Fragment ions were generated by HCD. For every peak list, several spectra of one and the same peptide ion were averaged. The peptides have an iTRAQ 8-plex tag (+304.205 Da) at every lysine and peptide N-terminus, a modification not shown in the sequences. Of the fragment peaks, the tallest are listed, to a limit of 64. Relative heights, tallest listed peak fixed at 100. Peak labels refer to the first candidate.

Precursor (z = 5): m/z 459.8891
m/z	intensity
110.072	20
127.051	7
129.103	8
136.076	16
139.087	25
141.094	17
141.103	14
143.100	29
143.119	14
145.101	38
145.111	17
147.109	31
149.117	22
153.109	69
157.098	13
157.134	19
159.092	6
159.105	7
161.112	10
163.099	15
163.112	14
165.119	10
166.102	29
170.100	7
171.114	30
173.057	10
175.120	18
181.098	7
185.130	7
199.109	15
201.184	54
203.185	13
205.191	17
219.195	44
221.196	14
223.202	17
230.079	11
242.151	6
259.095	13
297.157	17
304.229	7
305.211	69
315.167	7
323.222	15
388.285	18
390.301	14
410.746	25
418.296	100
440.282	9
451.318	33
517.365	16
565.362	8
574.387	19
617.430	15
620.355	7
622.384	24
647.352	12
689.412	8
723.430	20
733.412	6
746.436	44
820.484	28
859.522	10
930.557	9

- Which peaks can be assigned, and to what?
  internal GDG 230.079; internal GIA 242.151; intact tag 305.211; a1 390.301; y5(2+) 410.746; b1 418.296; y1 451.318; b2 517.365; y2 565.362; b3 574.387; internal AIK 617.430; y3 622.384; b4 689.412; y4 723.430; b5 746.436; y5 820.484; b6 859.522; b7 930.557

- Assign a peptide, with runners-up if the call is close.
  IVGDGIAIKPTGNK
Certainty: 0.99